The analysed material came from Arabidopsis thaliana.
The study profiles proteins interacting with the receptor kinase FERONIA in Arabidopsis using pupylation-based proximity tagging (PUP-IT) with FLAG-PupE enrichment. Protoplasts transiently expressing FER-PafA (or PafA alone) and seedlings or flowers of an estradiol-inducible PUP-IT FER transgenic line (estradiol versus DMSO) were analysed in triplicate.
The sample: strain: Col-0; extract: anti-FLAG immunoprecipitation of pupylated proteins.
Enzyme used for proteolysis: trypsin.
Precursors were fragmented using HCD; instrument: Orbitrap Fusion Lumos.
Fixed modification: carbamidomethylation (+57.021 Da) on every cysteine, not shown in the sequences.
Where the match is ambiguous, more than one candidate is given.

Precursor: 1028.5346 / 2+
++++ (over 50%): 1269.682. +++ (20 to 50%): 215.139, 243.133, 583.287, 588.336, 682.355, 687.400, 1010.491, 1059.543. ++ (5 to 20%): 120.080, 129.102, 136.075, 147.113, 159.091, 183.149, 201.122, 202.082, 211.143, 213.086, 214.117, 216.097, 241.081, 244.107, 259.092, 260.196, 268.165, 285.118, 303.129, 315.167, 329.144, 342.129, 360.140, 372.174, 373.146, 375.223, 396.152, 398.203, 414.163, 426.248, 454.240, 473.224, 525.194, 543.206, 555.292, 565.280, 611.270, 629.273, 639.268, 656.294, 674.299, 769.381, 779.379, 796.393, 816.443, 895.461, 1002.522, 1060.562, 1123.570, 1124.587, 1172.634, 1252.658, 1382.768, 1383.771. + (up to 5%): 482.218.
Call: IEETNSLPLGWEVNVDLK
Match confidence: firm
Elemental formula: C92H146N22O31 | Mass error: +1.1 ppm | Matched intensity: 72% | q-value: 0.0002 | Neutral mass: 2055.055 Da | Stretches of unproven order: I1-E2, N5-S6, N14-V15
Labelled peaks:
147.11	y1
260.20	y2
375.22	y3
588.34	y5
687.40	y6
816.44	y7
1002.52	y8
1059.54	y9
1172.63	y10
1269.68	y11
1382.77	y12
243.13	b2
372.17	b3
473.22	b4
674.30	b6
129.10	y1-H2O
1252.66	y11-NH3
656.29	b6-H2O
769.38	b7-H2O
215.14	a2
183.15	int LP-CO
201.12	int SL
202.08	int NS
211.14	int LP
214.12	int VN
216.10	int TN
241.08	int EE-H2O
244.11	int GW
259.09	int EE
268.17	int PLG
285.12	int TNS-H2O
303.13	int TNS
315.17	int NSL
329.14	int NVD
342.13	int EET-H2O
360.14	int EET
454.24	int PLGW
583.29	int PLGWE
682.36	int PLGWEV
159.09	immonium W
1383.77	y12 13C